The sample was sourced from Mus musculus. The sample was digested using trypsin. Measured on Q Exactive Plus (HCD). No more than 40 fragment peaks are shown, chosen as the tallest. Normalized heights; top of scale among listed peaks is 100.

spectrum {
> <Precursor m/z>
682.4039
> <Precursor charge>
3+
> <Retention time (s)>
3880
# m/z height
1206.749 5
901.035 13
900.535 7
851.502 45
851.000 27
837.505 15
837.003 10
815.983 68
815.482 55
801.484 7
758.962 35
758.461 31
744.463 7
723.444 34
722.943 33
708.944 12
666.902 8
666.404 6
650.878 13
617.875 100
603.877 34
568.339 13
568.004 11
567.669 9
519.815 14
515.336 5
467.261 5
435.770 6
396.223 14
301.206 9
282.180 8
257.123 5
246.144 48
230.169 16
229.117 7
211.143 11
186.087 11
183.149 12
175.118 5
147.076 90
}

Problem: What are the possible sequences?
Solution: (+229.16)-ATLAQRPAPVPLANAVVQ (prob. 99%)

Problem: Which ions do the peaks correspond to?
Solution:
147.076 y1
246.144 y2
301.206 b1
515.336 b3
435.770 b6 2+
519.815 b8 2+
568.339 b9 2+
617.875 b10 2+
666.404 b11 2+
722.943 b12 2+
758.461 b13 2+
815.482 b14 2+
851.000 b15 2+
900.535 b16 2+
229.117 y2-NH3
183.149 internal PL-CO
186.087 internal AN
211.143 internal PL
257.123 internal ANA
282.180 internal PLA
396.223 internal PLAN
467.261 internal PLANA
230.169 tag ion
666.902 b11 2+ 13C
723.444 b12 2+ 13C
758.962 b13 2+ 13C
815.983 b14 2+ 13C
851.502 b15 2+ 13C
901.035 b16 2+ 13C

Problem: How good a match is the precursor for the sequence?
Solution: Calc. m/z 682.4071, error -4.8 ppm.

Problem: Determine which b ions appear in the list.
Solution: b1, b3, b6, b8, b9, b10, b11, b12, b13, b14, b15 and b16.

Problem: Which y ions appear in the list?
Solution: y1 and y2.

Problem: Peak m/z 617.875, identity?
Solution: The signal at m/z 617.875 corresponds to b10 2+, namely the first 10 residues (ATLAQRPAPV), charge 2+.